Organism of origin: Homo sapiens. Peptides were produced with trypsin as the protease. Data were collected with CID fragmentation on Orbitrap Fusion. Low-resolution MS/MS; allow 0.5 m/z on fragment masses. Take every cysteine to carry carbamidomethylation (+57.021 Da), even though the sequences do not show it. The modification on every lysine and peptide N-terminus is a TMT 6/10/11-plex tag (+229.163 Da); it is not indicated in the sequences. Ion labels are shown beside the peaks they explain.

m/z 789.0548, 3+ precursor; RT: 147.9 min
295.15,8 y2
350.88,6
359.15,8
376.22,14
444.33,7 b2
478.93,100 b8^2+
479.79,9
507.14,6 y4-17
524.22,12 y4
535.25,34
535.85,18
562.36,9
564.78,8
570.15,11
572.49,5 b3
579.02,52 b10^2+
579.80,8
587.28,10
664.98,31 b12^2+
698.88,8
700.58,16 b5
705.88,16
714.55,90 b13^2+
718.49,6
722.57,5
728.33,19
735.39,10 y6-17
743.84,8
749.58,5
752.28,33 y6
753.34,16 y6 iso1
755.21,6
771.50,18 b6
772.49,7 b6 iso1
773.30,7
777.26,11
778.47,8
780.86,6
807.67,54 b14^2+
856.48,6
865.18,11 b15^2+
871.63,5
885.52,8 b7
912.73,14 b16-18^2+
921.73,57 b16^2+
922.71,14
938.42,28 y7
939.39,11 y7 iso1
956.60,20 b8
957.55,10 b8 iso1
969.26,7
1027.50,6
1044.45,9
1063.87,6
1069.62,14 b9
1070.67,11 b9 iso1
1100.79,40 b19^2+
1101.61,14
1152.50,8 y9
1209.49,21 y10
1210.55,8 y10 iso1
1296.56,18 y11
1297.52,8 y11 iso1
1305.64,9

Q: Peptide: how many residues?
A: It contains 20 residues.

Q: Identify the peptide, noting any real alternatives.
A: TIQGAANALSGDVWDIDNEF
Confidence: 99%

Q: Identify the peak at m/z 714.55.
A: For m/z 714.55, the assignment is b13^2+: the first 13 residues (TIQGAANALSGDV), charge 2+.